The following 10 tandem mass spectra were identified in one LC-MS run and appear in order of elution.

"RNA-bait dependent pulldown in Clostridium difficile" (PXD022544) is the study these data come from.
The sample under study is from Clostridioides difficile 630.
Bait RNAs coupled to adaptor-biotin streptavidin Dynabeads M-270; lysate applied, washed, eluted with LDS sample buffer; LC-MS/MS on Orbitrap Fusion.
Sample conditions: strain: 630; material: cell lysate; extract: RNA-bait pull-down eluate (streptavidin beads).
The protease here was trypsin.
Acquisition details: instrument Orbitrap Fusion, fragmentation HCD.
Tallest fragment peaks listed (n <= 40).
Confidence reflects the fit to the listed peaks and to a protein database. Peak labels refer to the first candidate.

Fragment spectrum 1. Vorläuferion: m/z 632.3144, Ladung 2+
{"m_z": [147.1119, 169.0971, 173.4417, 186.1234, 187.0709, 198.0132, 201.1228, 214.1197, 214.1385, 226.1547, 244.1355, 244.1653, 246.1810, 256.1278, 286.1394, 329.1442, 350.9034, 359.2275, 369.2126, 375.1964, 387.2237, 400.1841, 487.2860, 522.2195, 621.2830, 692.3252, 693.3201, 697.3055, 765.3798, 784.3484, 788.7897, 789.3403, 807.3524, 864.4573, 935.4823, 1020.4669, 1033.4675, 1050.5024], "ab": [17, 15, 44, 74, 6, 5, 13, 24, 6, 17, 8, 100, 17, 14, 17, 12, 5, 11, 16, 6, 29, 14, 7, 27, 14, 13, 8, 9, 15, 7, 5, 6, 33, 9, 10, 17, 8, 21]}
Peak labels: 147.1119 is y1+ | 244.1653 is y2+ | 487.2860 is y4+ | 765.3798 is y6+ | 864.4573 is y7+ | 935.4823 is y8+ | 1050.5024 is y9+ | 214.1197 is b2+ | 329.1442 is b3+ | 400.1841 is b4+ | 1020.4669 is b9+ | 226.1547 is y2-H2O+ | 1033.4675 is y9-NH3+ | 186.1234 is a2+ | 187.0709 is int. DA | 286.1394 is int. VDA | 522.2195 is int. YDKD
Top hit: NVDAVYDKDPK
Estimated confidence: secure, 99%
Close rivals: none close
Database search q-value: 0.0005
Protein match: Uridylate kinase (pyrH, Q185S7)
Organism: Clostridioides difficile
Observed mass: 1262.614 Da

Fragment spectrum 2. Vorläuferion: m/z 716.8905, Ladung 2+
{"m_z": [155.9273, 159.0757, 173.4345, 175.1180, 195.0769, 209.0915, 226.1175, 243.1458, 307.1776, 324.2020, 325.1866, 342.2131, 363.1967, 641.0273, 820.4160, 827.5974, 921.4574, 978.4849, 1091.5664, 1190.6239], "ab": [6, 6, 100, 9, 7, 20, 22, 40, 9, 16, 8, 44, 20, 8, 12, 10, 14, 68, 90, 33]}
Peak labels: 175.1180 is y1+ | 363.1967 is y3+ | 820.4160 is y8+ | 921.4574 is y9+ | 978.4849 is y10+ | 1091.5664 is y11+ | 1190.6239 is y12+ | 243.1458 is b2+ | 342.2131 is b3+ | 226.1175 is b2-NH3+ | 324.2020 is b3-H2O+ | 325.1866 is b3-NH3+ | 159.0757 is int. GT
Top hit: NKVIGTGTALDSTR
Estimated confidence: secure, 99%
Close rivals: none close
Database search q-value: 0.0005
Protein match: L-lactate dehydrogenase (ldh, Q185V1)
Organism: Clostridioides difficile
Observed mass: 1431.766 Da

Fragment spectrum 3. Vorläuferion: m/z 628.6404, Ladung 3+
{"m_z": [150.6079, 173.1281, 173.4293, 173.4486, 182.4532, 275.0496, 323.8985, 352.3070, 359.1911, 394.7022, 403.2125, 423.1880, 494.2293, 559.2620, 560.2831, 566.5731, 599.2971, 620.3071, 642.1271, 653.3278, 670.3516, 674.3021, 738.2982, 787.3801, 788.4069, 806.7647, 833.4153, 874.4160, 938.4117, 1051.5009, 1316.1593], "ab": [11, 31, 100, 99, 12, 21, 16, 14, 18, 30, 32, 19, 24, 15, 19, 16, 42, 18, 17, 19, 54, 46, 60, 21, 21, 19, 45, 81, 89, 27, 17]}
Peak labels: 423.1880 is y3+ | 494.2293 is y4+ | 738.2982 is y6+ | 938.4117 is y8+ | 1051.5009 is y9+ | 670.3516 is b6+ | 833.4153 is b7+ | 359.1911 is y3-CH4SO+ | 674.3021 is y6-CH4SO+ | 787.3801 is y7-CH4SO+ | 874.4160 is y8-CH4SO+ | 653.3278 is b6-NH3+
Top hit: LAKENNYISIDEAM[Oxidation]EK
Estimated confidence: probable, 90%
Close rivals: none close
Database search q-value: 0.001
Protein match: M18 family aminopeptidase (CD630_10720, Q18AS5)
Organism: Clostridioides difficile
Observed mass: 1882.899 Da

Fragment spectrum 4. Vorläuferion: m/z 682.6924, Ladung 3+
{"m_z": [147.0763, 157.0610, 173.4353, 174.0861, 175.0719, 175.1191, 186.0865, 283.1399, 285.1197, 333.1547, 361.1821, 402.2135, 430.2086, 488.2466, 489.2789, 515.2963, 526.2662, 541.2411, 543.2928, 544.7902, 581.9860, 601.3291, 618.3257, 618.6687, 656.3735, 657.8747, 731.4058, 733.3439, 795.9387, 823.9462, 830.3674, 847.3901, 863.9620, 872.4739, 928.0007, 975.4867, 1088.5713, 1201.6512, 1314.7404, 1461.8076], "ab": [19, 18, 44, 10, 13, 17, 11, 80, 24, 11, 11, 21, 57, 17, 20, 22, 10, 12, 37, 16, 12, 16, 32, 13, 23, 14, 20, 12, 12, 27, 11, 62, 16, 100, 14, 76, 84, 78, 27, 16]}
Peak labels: 175.1191 is y1+ | 361.1821 is y3+ | 489.2789 is y4+ | 618.3257 is y5+ | 733.3439 is y6+ | 847.3901 is y7+ | 975.4867 is y8+ | 488.2466 is y8++ | 1088.5713 is y9+ | 544.7902 is y9++ | 1201.6512 is y10+ | 601.3291 is y10++ | 1314.7404 is y11+ | 657.8747 is y11++ | 1461.8076 is y12+ | 731.4058 is y12++ | 823.9462 is y14++ | 872.4739 is y15++ | 581.9860 is y15+++ | 175.0719 is b2+ | 830.3674 is y7-NH3+ | 863.9620 is y15-NH3++ | 157.0610 is b2-H2O+ | 285.1197 is b3-H2O+ | 147.0763 is a2+ | 186.0865 is int. GQ | 283.1399 is int. QPG | 333.1547 is int. GQF | 430.2086 is int. PGQF | 543.2928 is int. PGQFI | 656.3735 is int. PGQFII
Top hit: SSQPGQFIIIKNDEKGER
Estimated confidence: secure, 99%
Close rivals: none close
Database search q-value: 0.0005
Protein match: Ferredoxin--NADP(+) reductase subunit alpha (CD630_15360, Q18C55)
Organism: Clostridioides difficile
Observed mass: 2045.055 Da

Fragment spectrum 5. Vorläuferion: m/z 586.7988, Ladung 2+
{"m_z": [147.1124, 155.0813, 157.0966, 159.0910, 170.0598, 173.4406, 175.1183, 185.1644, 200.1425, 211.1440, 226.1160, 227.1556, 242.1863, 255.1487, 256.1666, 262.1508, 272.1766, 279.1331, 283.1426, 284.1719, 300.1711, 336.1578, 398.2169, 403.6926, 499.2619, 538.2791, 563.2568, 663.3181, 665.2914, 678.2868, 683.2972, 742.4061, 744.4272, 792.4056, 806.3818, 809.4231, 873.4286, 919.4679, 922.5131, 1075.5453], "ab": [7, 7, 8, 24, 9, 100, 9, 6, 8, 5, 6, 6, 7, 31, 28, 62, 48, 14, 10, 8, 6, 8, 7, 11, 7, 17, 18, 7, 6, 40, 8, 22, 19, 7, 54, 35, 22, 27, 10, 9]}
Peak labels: 147.1124 is y1+ | 284.1719 is y2+ | 398.2169 is y3+ | 499.2619 is y4+ | 873.4286 is y8+ | 300.1711 is b2+ | 809.4231 is y8-CH4SO+ | 922.5131 is y9-CH4SO+ | 272.1766 is a2+ | 159.0910 is Imm-W
Top hit: WLGGM[Oxidation]LTNHK
Estimated confidence: secure, 99%
Close rivals: none close
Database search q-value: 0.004
Protein match: Small ribosomal subunit protein uS2 (rpsB, Q185S8)
Organism: Clostridioides difficile
Observed mass: 1171.583 Da

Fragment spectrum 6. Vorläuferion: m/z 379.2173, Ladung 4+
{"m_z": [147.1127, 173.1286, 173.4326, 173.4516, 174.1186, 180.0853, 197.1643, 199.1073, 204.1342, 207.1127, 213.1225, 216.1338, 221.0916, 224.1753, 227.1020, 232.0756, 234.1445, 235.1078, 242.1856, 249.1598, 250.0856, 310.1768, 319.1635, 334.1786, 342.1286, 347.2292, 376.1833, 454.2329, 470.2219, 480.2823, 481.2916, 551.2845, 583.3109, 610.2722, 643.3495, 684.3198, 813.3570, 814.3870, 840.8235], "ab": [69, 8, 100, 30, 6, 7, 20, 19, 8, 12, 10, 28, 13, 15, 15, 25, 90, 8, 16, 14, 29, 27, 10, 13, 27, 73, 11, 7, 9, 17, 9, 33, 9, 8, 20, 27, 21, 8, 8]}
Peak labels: 147.1127 is y1+ | 234.1445 is y2+ | 347.2292 is y3+ | 174.1186 is y3++ | 242.1856 is b2+ | 583.3109 is b5+ | 216.1338 is y2-H2O+ | 224.1753 is b2-H2O+ | 342.1286 is int. PED | 470.2219 is int. PEDK | 684.3198 is int. PEDKVD
Top hit: KLPEDKVDEILSK
Estimated confidence: probable, 90%
Close rivals: none close
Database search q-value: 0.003
Protein match: Transcriptional regulator, SorC family (cggR, Q181U1)
Organism: Clostridioides difficile
Observed mass: 1512.840 Da

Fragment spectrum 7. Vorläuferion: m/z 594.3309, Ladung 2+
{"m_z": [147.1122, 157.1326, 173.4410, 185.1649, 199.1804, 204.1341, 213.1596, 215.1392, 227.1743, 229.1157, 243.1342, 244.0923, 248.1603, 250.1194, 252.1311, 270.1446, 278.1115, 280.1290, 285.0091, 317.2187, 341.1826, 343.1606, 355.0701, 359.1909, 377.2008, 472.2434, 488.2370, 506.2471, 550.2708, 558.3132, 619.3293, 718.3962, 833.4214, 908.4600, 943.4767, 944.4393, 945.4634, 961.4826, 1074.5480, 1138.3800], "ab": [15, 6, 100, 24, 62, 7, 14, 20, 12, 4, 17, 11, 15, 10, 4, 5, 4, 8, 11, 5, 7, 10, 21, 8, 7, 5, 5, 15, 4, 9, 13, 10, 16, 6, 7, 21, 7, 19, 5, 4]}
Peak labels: 147.1122 is y1+ | 248.1603 is y2+ | 377.2008 is y3+ | 506.2471 is y4+ | 619.3293 is y5+ | 718.3962 is y6+ | 833.4214 is y7+ | 961.4826 is y8+ | 1074.5480 is y9+ | 227.1743 is b2+ | 359.1909 is y3-H2O+ | 488.2370 is y4-H2O+ | 943.4767 is y8-H2O+ | 472.2434 is y8-H2O++ | 199.1804 is a2+ | 185.1649 is int. VL-CO | 213.1596 is int. VL | 215.1392 is int. LE-CO | 243.1342 is int. LE | 244.0923 is int. QD | 343.1606 is int. QDV
Top hit: LIQDVLEETK
Estimated confidence: secure, 99%
Close rivals: none close
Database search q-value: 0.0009
Protein match: Stage 0 sporulation protein,DNA-binding protein Spo0J-like (CD630_36730, Q181S5)
Organism: Clostridioides difficile
Observed mass: 1186.647 Da

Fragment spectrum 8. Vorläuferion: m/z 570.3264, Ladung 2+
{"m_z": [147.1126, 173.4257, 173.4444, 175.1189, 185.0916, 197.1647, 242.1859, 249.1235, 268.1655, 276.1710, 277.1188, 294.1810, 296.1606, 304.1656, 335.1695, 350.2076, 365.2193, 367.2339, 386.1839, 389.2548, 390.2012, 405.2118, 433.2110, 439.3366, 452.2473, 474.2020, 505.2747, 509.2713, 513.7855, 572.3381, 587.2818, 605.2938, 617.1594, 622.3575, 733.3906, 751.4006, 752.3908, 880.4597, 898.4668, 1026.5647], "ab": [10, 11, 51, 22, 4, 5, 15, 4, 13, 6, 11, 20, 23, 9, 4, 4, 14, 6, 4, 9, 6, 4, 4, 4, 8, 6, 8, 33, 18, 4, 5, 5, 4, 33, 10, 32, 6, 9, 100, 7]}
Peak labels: 147.1126 is y1+ | 294.1810 is y2+ | 365.2193 is y3+ | 452.2473 is y4+ | 509.2713 is y5+ | 622.3575 is y6+ | 751.4006 is y7+ | 898.4668 is y8+ | 1026.5647 is y9+ | 513.7855 is y9++ | 242.1859 is b2+ | 389.2548 is b3+ | 276.1710 is y2-H2O+ | 733.3906 is y7-H2O+ | 880.4597 is y8-H2O+ | 505.2747 is y9-NH3++ | 249.1235 is int. FE-CO | 277.1188 is int. FE | 390.2012 is int. FEI | 405.2118 is int. KFE
Top hit: IKFEIGSAFK
Estimated confidence: secure, 99%
Close rivals: none close
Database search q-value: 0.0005
Protein match: Cell shape-determining protein MreB (mreB1, Q18CM0)
Organism: Clostridioides difficile
Observed mass: 1138.638 Da

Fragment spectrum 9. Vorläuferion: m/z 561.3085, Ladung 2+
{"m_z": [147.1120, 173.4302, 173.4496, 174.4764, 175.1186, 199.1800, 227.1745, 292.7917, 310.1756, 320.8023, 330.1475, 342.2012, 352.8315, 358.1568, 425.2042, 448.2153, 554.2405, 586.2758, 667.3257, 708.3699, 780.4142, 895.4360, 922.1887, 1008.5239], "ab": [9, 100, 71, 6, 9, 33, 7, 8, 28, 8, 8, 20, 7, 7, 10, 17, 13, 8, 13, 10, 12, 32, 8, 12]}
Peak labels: 147.1120 is y1+ | 310.1756 is y2+ | 425.2042 is y3+ | 554.2405 is y4+ | 667.3257 is y5+ | 780.4142 is y6+ | 895.4360 is y7+ | 448.2153 is y7++ | 1008.5239 is y8+ | 227.1745 is b2+ | 342.2012 is b3+ | 199.1800 is a2+ | 358.1568 is int. LED
Top hit: ILDILEDYK
Estimated confidence: secure, 99%
Close rivals: none close
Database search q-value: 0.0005
Protein match: Helicase loader ATPase, dnaI (dnaI, Q181Q5)
Organism: Clostridioides difficile
Observed mass: 1120.602 Da

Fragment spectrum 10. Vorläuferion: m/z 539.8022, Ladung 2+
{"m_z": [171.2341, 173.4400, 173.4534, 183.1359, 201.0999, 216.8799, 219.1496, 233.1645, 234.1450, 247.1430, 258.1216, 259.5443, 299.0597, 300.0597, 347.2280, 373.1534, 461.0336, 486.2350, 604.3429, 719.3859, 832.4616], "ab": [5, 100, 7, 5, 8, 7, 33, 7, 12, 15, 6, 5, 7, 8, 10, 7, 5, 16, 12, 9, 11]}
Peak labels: 234.1450 is y2+ | 347.2280 is y3+ | 604.3429 is y5+ | 719.3859 is y6+ | 832.4616 is y7+ | 247.1430 is b2+ | 219.1496 is a2+ | 373.1534 is int. DWA | 486.2350 is int. LDWA
Top hit: VFLDWAISK
Estimated confidence: secure, 99%
Close rivals: none close
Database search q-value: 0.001
Observed mass: 1077.590 Da